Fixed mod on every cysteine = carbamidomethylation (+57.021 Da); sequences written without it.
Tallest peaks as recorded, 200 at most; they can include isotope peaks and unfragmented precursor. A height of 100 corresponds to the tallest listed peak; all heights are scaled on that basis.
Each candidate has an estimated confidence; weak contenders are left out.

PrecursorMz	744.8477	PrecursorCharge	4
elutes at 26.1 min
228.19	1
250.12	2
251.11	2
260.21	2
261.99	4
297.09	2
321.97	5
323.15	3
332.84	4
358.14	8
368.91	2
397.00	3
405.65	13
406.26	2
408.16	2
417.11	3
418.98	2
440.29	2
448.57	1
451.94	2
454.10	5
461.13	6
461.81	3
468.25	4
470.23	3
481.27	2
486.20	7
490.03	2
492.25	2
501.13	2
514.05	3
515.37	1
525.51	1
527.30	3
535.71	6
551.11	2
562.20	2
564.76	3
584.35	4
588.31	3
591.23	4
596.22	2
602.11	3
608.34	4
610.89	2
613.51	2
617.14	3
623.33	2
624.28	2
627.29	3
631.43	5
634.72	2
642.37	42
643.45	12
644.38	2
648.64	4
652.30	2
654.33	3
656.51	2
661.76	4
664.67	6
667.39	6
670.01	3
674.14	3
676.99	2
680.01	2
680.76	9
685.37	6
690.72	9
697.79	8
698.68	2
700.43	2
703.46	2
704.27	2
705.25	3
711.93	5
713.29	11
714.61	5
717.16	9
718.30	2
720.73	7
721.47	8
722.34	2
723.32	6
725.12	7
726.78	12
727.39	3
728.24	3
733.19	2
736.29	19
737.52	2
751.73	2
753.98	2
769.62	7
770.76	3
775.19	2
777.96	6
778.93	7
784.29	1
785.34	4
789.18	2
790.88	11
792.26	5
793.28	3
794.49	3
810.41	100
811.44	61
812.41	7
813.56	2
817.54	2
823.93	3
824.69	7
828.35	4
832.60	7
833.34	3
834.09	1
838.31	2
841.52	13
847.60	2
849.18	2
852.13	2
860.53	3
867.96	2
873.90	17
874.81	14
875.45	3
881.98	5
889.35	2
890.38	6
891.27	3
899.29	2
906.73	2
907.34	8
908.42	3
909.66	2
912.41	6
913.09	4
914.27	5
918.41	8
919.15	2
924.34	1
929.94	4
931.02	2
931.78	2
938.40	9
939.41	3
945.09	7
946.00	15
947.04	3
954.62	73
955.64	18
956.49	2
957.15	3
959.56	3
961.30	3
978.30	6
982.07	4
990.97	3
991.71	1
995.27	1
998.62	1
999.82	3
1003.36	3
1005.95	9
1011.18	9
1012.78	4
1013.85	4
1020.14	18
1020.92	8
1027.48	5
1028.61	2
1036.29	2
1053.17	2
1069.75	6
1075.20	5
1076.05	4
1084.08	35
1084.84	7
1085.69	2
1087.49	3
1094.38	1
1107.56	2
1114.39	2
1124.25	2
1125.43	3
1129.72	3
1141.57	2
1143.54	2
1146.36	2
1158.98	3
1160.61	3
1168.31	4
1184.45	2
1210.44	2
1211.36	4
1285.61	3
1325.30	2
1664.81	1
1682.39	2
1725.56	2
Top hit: NGADHLLADAYSGHDGSPEMQPAPQNKR, confident
PTMs: none | Molecular formula: C124H190N40O44S | Theoretical neutral mass: 2975.3580 Da | Precursor error: +1.2 ppm | Share of listed intensity explained: 39% | Cleavages seen: 13 of 27 | Protein match: NMDA receptor synaptonuclear signaling and neuronal migration factor (NSMF, Q6X4W1) | Protein positions: 42-69 | Protein's organism: Homo sapiens
Peak labels: 358.14: b4, 405.65: y7^2+, 417.11: y3, 608.34: b6, 642.37: y5, 690.72: y19^3+, 713.29: y6, 810.41: y7, 811.44: y7 isotope, 841.52: b17^2+, 873.90: y24^3+, 907.34: b9, 908.42: b9 isotope, 938.40: y8, 939.41: y8 isotope, 954.62: b19^2+, 978.30: b10, 1020.14: b20^2+, 1084.08: b21^2+, 1141.57: b11, 1285.61: b13

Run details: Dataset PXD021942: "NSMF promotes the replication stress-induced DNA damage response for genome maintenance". Sample origin: Homo sapiens. Sample details: strain: HEK293T; material: cell lysate; extract: FLAG-M2 immunoprecipitation, in-gel digest. Enzymatic digestion was performed using trypsin. Tandem mass spectra were obtained on Orbitrap Fusion Lumos by means of CID fragmentation. Fragments were measured at unit resolution, so match them within 0.5 m/z.